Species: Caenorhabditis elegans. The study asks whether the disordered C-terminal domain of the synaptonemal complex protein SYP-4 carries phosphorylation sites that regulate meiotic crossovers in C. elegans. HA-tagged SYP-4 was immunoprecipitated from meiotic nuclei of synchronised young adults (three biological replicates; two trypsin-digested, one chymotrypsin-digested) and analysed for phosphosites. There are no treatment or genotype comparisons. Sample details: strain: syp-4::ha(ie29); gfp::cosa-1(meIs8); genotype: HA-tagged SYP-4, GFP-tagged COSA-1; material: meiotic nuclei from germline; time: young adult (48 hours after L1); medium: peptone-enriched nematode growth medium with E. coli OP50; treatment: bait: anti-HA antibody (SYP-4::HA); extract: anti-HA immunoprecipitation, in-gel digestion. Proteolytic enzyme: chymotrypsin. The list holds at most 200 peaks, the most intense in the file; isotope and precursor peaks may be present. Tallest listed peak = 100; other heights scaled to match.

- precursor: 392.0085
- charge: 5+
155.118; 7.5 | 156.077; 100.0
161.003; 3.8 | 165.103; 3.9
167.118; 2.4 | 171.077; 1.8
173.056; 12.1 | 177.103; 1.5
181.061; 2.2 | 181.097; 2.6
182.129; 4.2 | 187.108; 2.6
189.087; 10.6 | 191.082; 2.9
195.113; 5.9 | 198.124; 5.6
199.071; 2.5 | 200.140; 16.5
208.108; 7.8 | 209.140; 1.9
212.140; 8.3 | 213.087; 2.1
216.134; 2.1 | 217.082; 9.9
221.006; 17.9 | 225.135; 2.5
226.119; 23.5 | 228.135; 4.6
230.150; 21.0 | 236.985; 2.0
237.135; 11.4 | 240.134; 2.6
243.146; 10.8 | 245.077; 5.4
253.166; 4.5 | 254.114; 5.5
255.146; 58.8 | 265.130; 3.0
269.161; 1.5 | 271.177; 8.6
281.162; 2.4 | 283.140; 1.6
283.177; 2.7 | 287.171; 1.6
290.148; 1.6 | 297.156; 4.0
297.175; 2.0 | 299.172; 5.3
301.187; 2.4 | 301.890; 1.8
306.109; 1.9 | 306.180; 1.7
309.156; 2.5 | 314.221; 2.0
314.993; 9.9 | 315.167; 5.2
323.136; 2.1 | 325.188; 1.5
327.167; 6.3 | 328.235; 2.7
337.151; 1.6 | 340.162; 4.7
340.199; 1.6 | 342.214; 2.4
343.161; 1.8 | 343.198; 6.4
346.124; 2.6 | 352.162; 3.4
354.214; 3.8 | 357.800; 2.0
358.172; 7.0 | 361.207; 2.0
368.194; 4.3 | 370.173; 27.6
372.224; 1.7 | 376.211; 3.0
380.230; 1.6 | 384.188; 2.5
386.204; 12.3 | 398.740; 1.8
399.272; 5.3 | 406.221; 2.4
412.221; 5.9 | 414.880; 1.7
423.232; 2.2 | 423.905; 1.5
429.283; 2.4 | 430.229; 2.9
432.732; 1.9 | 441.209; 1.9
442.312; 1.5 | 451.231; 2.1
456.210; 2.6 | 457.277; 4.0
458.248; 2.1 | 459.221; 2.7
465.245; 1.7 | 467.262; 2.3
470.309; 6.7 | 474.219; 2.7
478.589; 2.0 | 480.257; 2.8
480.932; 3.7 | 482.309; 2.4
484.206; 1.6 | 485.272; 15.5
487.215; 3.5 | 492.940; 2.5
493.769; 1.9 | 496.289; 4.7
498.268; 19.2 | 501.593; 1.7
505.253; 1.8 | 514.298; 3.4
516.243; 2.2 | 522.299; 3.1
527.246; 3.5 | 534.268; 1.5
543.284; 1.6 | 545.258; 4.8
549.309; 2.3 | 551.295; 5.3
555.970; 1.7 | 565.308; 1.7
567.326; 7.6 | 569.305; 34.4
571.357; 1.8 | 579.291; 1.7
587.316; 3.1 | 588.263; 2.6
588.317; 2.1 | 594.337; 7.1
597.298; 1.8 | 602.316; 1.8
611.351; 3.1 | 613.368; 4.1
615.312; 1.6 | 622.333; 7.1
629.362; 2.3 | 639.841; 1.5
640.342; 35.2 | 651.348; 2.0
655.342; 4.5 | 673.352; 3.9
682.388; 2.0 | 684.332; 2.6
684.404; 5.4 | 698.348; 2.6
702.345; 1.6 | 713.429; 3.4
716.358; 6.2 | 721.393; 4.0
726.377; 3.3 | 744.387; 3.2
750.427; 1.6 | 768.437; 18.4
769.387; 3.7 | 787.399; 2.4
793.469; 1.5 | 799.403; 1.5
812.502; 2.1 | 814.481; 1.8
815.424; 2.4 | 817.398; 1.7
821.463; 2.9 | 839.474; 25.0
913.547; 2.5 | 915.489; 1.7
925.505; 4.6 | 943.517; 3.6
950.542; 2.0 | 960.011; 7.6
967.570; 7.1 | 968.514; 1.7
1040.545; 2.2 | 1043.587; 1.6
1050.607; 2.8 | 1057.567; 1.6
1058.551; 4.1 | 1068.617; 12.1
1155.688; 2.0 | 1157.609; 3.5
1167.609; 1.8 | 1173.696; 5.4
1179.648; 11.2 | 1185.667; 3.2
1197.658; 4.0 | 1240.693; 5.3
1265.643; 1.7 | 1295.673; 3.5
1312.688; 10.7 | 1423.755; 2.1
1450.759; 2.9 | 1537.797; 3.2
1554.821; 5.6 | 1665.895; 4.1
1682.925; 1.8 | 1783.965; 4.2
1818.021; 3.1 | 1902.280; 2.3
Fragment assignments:
156.077  y1
255.146  y2
370.173  y3
498.268  y4
569.305  y5
640.342  y6
768.437  y7
839.474  y8
967.570  y9
1068.617  y10
1197.658  y11
1312.688  y12
480.932  y13+++
1554.821  y14
1682.925  y15
1783.965  y16
173.056  b2
516.243  b5
237.135  y2-H2O
352.162  y3-H2O
480.257  y4-H2O
551.295  y5-H2O
622.333  y6-H2O
750.427  y7-H2O
376.211  y7-NH3++
821.463  y8-H2O
950.542  y9-NH3
1050.607  y10-H2O
1179.648  y11-H2O
1423.755  y13-NH3
1537.797  y14-NH3
1665.895  y15-NH3
384.188  b4-H2O
189.087  internal-DT-CO
199.071  internal-DT-H2O
200.140  internal-KA
212.140  internal-TK-H2O
217.082  internal-DT
230.150  internal-TK
243.146  internal-KN
245.077  internal-DE
271.177  internal-AKA
283.177  internal-TKA-H2O
301.187  internal-TKA
315.167  internal-AKD
328.235  internal-KAK
342.214  internal-AKAA
343.198  internal-KDV
346.124  internal-DET
358.172  internal-NKD
386.204  internal-AAKD
399.272  internal-KAKA
429.283  internal-TKAK
430.229  internal-ETKA
459.221  internal-DTKN
474.219  internal-KDET
487.215  internal-NKDE
Call: GDTKNKDETKAKAAKDVH (high)
Modified residues: none; Formula: C81H138N26O30; Monoisotopic mass: 1955.0072 Da; Explained intensity: 56%; Backbone bonds with an ion: 16 of 17; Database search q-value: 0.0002; Organism: Caenorhabditis elegans; Precursor neutral mass: 1955.006 Da